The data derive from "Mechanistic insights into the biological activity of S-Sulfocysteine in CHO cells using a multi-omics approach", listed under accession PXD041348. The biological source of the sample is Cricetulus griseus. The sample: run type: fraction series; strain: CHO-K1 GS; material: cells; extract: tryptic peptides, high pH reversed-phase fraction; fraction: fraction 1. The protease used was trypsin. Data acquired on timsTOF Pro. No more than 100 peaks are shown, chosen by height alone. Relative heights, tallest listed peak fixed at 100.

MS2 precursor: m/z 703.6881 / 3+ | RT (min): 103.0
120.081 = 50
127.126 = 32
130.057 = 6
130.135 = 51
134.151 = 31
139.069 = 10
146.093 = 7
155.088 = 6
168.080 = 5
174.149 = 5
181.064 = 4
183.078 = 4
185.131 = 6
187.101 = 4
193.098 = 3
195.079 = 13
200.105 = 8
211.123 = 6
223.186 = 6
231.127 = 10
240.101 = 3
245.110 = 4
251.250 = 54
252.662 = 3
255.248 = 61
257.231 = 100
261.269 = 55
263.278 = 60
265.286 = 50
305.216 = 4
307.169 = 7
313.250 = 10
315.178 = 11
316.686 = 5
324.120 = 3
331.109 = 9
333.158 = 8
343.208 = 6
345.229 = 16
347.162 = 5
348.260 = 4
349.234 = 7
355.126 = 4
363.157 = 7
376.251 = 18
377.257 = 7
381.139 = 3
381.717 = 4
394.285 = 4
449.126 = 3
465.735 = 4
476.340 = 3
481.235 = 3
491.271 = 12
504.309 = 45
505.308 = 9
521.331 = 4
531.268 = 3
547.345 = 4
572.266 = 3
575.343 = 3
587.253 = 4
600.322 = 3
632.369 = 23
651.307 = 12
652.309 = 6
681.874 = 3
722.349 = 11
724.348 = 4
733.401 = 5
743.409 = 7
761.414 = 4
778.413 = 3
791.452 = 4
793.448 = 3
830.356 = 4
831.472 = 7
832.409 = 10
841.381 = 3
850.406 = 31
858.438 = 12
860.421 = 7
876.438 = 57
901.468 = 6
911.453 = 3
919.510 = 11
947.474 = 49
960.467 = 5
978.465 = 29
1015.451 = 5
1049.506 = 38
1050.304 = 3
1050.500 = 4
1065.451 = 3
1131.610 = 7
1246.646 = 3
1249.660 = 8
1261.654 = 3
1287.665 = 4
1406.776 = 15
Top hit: [+304.2071]-AQQEDAIAQQAFEEAR
Probability: 99%
Theoretical neutral mass: 2108.0459 Da
Error: -1.6 ppm
Share of listed intensity explained: 42%
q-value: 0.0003
Order taken from the database: F12-R16
Annotation: y_5 (651.31); y_6 (722.35); y_7 (850.41); y_8 (978.47); y_9 (1049.51); b_1 (376.25); b_2 (504.31); b_3 (632.37); b_4 (761.41); b_5 (876.44); b_6 (947.47); b_8 (1131.61); y_8-H2O (960.47); b_4-H2O (743.41); b_5-H2O (858.44); a_1 (348.26); immonium F (120.08); tag ion (305.22); tag reporter (127.13); tag reporter (130.14); tag reporter (134.15); b_1 iso1 (377.26); b_2 iso1 (505.31); y_5 iso1 (652.31); y_9 iso1 (1050.50)